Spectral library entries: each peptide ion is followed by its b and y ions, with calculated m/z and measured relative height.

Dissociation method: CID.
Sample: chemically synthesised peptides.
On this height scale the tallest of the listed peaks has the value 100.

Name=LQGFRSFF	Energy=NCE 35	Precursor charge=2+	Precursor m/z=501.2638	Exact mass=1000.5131
#1 '166.086': 3 [y1]
#2 '242.150': 22 [b2]
#3 '299.171': 4 [b3]
#4 '313.155': 3 [y2]
#5 '345.190': 2 [b6^2]
#6 '352.182': 3 [y5^2]
#7 '380.692': 3 [y6^2]
#8 '400.187': 3 [y3]
#9 '418.724': 14 [b7^2]
#10 '444.722': 34 [y7^2]
#11 '446.240': 3 [b4]
#12 '556.288': 4 [y4]
#13 '602.341': 3 [b5]
#14 '689.373': 4 [b6]
#15 '703.356': 5 [y5]
#16 '760.378': 100 [y6]
#17 '836.441': 9 [b7]
#18 '888.436': 5 [y7]

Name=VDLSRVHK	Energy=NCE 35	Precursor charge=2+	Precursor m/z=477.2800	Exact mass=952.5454
#1 '147.113': 9 [y1]
#2 '215.103': 9 [b2]
#3 '370.232': 100 [y6^2]
#4 '404.227': 22 [b7^2]
#5 '427.746': 26 [y7^2]
#6 '571.320': 4 [b5]
#7 '626.373': 13 [y5]
#8 '670.388': 13 [b6]
#9 '739.457': 13 [y6]
#10 '807.447': 61 [b7]

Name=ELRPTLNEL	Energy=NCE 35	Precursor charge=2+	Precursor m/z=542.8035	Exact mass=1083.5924
#1 '243.134': 18 [b2]
#2 '261.145': 10 [y2]
#3 '355.713': 3 [b6^2]
#4 '375.187': 18 [y3]
#5 '399.235': 35 [b3]
#6 '412.735': 5 [b7^2]
#7 '421.740': 3 [y7^2]
#8 '477.256': 100 [b8^2]
#9 '478.282': 28 [y8^2]
#10 '488.271': 6 [y4]
#11 '496.288': 7 [b4]
#12 '597.336': 4 [b5]
#13 '686.372': 30 [y6]
#14 '710.420': 22 [b6]
#15 '824.462': 21 [b7]
#16 '842.473': 7 [y7]
#17 '953.505': 14 [b8]
#18 '955.557': 1 [y8]

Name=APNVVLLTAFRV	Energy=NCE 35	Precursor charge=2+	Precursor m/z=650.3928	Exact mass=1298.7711
#1 '274.187': 3 [y2]
#2 '283.140': 2 [b3]
#3 '353.716': 6 [y6^2]
#4 '382.208': 12 [b4]
#5 '410.258': 2 [y7^2]
#6 '421.256': 13 [y3]
#7 '481.277': 14 [b5]
#8 '492.293': 18 [y4]
#9 '566.348': 2 [y10^2]
#10 '591.853': 100 [b11^2]
#11 '593.341': 32 [y5]
#12 '594.361': 25 [b6]
#13 '614.874': 5 [y11^2]
#14 '706.425': 24 [y6]
#15 '707.445': 24 [b7]
#16 '808.493': 7 [b8]
#17 '819.509': 36 [y7]
#18 '879.530': 6 [b9]
#19 '918.577': 31 [y8]
#20 '1017.646': 3 [y9]
#21 '1026.598': 3 [b10]
#22 '1131.688': 3 [y10]

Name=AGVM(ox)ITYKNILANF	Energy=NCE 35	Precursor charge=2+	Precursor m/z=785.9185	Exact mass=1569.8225
#1 '280.129': 11 [y2]
#2 '351.166': 9 [y3]
#3 '375.170': 4 [b4]
#4 '464.250': 8 [y4]
#5 '488.254': 11 [b5]
#6 '542.295': 2 [y9^2]
#7 '554.297': 8 [b10^2]
#8 '577.334': 4 [y5]
#9 '589.301': 15 [b6]
#10 '598.837': 6 [y10^2]
#11 '610.839': 21 [b11^2]
#12 '646.358': 32 [b12^2]
#13 '672.355': 9 [y11^2]
#14 '691.377': 9 [y6]
#15 '703.379': 100 [b13^2]
#16 '721.889': 13 [y12^2]
#17 '750.400': 8 [y13^2]
#18 '752.365': 11 [b7]
#19 '819.472': 9 [y7]
#20 '880.460': 8 [b8]
#21 '982.536': 9 [y8]
#22 '994.503': 4 [b9]
#23 '1083.583': 13 [y9]
#24 '1107.587': 28 [b10]
#25 '1196.667': 8 [y10]
#26 '1220.671': 45 [b11]
#27 '1291.708': 49 [b12]

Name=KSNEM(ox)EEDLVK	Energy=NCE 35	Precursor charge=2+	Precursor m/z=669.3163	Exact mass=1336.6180
#1 '216.134': 3 [b2]
#2 '246.181': 13 [y2]
#3 '359.265': 46 [y3]
#4 '459.220': 11 [b4]
#5 '474.292': 32 [y4]
#6 '490.187': 8 [b8^2]
#7 '504.731': 2 [y8^2]
#8 '546.729': 5 [b9^2]
#9 '561.753': 3 [y9^2]
#10 '596.264': 5 [b10^2]
#11 '603.335': 24 [y5]
#12 '605.269': 6 [y10^2]
#13 '606.255': 6 [b5]
#14 '732.377': 14 [y6]
#15 '735.298': 14 [b6]
#16 '864.340': 22 [b7]
#17 '879.413': 35 [y7]
#18 '979.367': 100 [b8]
#19 '1008.455': 10 [y8]
#20 '1092.451': 60 [b9]
#21 '1122.498': 22 [y9]
#22 '1191.520': 90 [b10]
#23 '1209.530': 90 [y10]

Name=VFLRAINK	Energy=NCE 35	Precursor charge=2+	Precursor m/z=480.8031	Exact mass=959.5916
#1 '147.113': 12 [y1]
#2 '247.144': 25 [b2]
#3 '261.156': 29 [y2]
#4 '350.729': 2 [b6^2]
#5 '357.735': 16 [y6^2]
#6 '360.228': 2 [b3]
#7 '374.240': 6 [y3]
#8 '407.750': 3 [b7^2]
#9 '431.269': 56 [y7^2]
#10 '445.277': 8 [y4]
#11 '516.329': 11 [b4]
#12 '587.366': 13 [b5]
#13 '601.378': 22 [y5]
#14 '700.450': 100 [b6]
#15 '714.462': 78 [y6]
#16 '814.493': 96 [b7]
#17 '861.531': 13 [y7]

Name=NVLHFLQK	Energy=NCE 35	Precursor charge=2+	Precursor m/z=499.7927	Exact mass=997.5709
#1 '147.113': 3 [y1]
#2 '214.119': 24 [b2]
#3 '268.166': 1 [y4^2]
#4 '275.171': 5 [y2]
#5 '327.203': 19 [b3]
#6 '336.695': 6 [y5^2]
#7 '388.255': 11 [y3]
#8 '393.237': 46 [y6^2]
#9 '426.740': 2 [b7^2]
#10 '442.771': 13 [y7^2]
#11 '464.262': 15 [b4]
#12 '535.324': 28 [y4]
#13 '611.330': 11 [b5]
#14 '672.383': 66 [y5]
#15 '724.414': 15 [b6]
#16 '785.467': 100 [y6]
#17 '852.473': 22 [b7]
#18 '884.535': 2 [y7]

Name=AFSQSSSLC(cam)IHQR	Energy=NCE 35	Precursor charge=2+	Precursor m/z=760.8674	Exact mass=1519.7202
#1 '219.113': 2 [b2]
#2 '303.178': 23 [y2]
#3 '306.145': 3 [b3]
#4 '434.203': 3 [b4]
#5 '440.236': 64 [y3]
#6 '457.237': 3 [y7^2]
#7 '500.753': 3 [y8^2]
#8 '521.235': 9 [b5]
#9 '544.269': 8 [y9^2]
#10 '553.320': 28 [y4]
#11 '608.267': 15 [b6]
#12 '651.815': 100 [y11^2]
#13 '673.812': 2 [b12^2]
#14 '695.299': 3 [b7]
#15 '713.351': 69 [y5]
#16 '725.349': 13 [y12^2]
#17 '808.384': 4 [b8]
#18 '826.435': 28 [y6]
#19 '913.467': 43 [y7]
#20 '968.414': 5 [b9]
#21 '1000.499': 51 [y8]
#22 '1081.498': 8 [b10]
#23 '1087.531': 52 [y9]
#24 '1215.590': 6 [y10]
#25 '1218.557': 30 [b11]
#26 '1302.622': 9 [y11]
#27 '1346.616': 13 [b12]